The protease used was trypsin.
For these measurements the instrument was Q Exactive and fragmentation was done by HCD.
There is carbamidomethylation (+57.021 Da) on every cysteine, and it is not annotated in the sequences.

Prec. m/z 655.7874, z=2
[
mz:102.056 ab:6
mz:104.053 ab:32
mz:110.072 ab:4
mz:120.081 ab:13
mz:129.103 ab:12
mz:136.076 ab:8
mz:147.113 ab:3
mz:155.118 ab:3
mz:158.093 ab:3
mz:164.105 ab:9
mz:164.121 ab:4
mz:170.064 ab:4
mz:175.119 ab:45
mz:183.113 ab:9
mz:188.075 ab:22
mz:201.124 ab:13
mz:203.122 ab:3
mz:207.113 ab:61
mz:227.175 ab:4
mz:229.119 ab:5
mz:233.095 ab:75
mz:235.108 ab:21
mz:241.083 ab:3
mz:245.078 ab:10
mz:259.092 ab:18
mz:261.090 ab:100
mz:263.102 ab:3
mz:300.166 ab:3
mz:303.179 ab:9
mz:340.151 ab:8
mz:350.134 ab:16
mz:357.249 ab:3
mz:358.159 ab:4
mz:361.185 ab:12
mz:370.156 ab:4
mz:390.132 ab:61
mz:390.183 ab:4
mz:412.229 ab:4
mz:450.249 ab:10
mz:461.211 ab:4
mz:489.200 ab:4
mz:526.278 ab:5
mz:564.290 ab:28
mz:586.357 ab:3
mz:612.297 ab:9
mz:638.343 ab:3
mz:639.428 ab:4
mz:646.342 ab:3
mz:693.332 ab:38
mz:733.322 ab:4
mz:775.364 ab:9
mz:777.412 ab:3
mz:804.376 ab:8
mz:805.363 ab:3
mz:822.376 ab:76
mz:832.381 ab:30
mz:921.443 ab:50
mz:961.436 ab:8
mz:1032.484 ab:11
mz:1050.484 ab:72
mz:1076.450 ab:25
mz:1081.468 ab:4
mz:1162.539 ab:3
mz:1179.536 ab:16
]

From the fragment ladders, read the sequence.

The 2+ precursor at m/z 655.7874 corresponds to a neutral mass of 1309.560 Da.

y series (read from the C-terminus; start 19.018, water plus a proton):
y1 175.119: +156.101 = R
y2 303.179: +128.060 = Q
y3 450.249: +147.070 = F
y4 564.290: +114.041 = N
y5 693.332: +129.042 = E
y6 822.376: +129.044 = E
y7 921.443: +99.067 = V
y8 1050.484: +129.041 = E
y9 1179.536: +129.052 = E
From the end of the y ladder to the whole peptide (MH+): 131.03 = M

For the b series, read from the N-terminus and start from a proton (1.007):
b2 261.090: +260.083 = possibly E + M (order not shown)
b3 390.132: +129.042 = E
b4 489.200: +99.068 = V

MEEVEENFQR, calculated mass 1309.561 Da, is the peptide that was matched.

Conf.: confident
Labelled peaks: 102.06 -> immonium E | 104.05 -> immonium M | 120.08 -> immonium F | 158.09 -> y1-NH3 | 175.12 -> y1 | 201.12 -> int. EV-CO | 229.12 -> int. EV | 233.10 -> a2 | 241.08 -> int. EE-H2O | 259.09 -> int. EE | 261.09 -> b2 | 303.18 -> y2 | 340.15 -> int. EEV-H2O | 358.16 -> int. EEV | 390.13 -> b3 | 450.25 -> y3 | 489.20 -> b4 | 564.29 -> y4 | 693.33 -> y5 | 822.38 -> y6 | 921.44 -> y7 | 1032.48 -> y8-H2O | 1050.48 -> y8 | 1179.54 -> y9